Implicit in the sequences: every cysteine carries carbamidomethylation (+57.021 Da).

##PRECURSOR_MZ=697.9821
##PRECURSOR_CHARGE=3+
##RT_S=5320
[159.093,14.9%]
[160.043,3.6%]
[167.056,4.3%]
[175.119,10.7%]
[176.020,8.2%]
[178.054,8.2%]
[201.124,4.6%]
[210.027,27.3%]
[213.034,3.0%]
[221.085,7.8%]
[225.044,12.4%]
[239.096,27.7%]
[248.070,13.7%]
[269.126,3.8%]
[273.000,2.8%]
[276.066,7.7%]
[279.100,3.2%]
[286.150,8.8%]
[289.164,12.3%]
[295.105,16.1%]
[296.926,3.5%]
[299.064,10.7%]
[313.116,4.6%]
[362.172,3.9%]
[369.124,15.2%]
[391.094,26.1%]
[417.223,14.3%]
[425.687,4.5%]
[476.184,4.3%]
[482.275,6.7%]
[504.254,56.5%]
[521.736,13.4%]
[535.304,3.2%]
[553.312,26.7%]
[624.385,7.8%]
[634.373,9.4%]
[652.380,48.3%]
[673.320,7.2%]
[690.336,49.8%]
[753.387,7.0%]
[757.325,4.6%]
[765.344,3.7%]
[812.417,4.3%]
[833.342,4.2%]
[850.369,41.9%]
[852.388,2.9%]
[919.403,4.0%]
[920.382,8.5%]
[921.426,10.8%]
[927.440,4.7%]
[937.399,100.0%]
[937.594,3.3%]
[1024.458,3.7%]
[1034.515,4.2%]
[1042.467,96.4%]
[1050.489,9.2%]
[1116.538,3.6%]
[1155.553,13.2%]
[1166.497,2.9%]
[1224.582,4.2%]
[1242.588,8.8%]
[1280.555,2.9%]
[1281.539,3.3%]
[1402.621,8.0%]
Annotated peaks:
mz,ion
175.119,y1
289.164,y2
417.223,y3
504.254,y4
690.336,y5
850.369,y6
425.687,y6²⁺
937.399,y7
1050.489,y8
1280.555,y10
286.150,b2
482.275,b4
553.312,b5
652.380,b6
812.417,b7
927.440,b8
1042.467,b9
521.736,b9²⁺
1155.553,b10
1242.588,b11
1402.621,b12
833.342,y6-NH3
920.382,y7-NH3
269.126,b2-NH3
535.304,b5-H2O
634.373,b6-H2O
1024.458,b9-H2O
1224.582,b11-H2O
624.385,a6
201.124,int(IS)
248.070,int(SC)
276.066,int(CD)
391.094,int(CDD)
476.184,int(DISC)
159.093,imm W
Top hit: ERPVAVCDDISCWSQNR
Reliability: 99%
Formula: C85H134N28O30S2 | Calculated mass: 2090.9262 Da | Precursor error: -0.8 ppm | Measured neutral mass: 2090.924 Da

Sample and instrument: Protease for the digest: trypsin. These spectra were measured on Q Exactive.